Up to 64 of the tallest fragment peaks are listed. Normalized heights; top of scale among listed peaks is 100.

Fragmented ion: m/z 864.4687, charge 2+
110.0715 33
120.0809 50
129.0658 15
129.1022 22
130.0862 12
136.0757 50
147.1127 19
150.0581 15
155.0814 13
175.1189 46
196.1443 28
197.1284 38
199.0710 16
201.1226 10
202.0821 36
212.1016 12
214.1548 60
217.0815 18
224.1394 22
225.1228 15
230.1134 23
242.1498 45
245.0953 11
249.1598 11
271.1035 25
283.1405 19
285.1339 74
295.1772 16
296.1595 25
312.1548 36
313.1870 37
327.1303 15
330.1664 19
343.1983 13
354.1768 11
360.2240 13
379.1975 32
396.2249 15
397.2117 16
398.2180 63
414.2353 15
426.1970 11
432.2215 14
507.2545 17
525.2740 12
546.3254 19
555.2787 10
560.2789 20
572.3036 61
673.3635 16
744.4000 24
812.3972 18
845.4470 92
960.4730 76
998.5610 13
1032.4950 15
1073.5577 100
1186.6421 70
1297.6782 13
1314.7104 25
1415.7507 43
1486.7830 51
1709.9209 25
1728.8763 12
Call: QLATQLLDTALQQER [99%]
Modifications: none
Elemental formula: C73H126N22O26
Calculated mass: 1726.9214 Da
Mass error: +0.9 ppm
Matched intensity: 55%
Backbone bonds with an ion: 12 of 14
Precursor neutral mass: 1726.923 Da
Residues whose order the peaks leave open: Q1-L2, Q13-E14
Matched peaks:
| m/z | ion |
|---|---|
| 175.1189 | y1 |
| 432.2215 | y3 |
| 560.2789 | y4 |
| 673.3635 | y5 |
| 744.4000 | y6 |
| 845.4470 | y7 |
| 960.4730 | y8 |
| 1073.5577 | y9 |
| 1186.6421 | y10 |
| 1314.7104 | y11 |
| 1415.7507 | y12 |
| 1486.7830 | y13 |
| 242.1498 | b2 |
| 313.1870 | b3 |
| 414.2353 | b4 |
| 1297.6782 | y11-NH3 |
| 224.1394 | b2-H2O |
| 225.1228 | b2-NH3 |
| 295.1772 | b3-H2O |
| 296.1595 | b3-NH3 |
| 396.2249 | b4-H2O |
| 397.2117 | b4-NH3 |
| 214.1548 | a2 |
| 199.0710 | int(DT-H2O) |
| 212.1016 | int(TQ-H2O) |
| 217.0815 | int(DT) |
| 230.1134 | int(TQ) |
| 312.1548 | int(LDT-H2O) |
| 330.1664 | int(LDT) |
| 343.1983 | int(TQL) |

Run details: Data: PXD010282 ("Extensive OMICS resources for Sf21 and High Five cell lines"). The study's record names Spodoptera frugiperda and Trichoplusia ni. Recorded for this sample: strain: Sf21; material: cells; extract: tryptic peptides, high pH reversed-phase prefractionated; method: MaxQuant Andromeda peak list, HCD FTMS. The proteins had been digested by trypsin. Processing: isotope clusters collapsed and converted to charge 1; other peaks left as measured.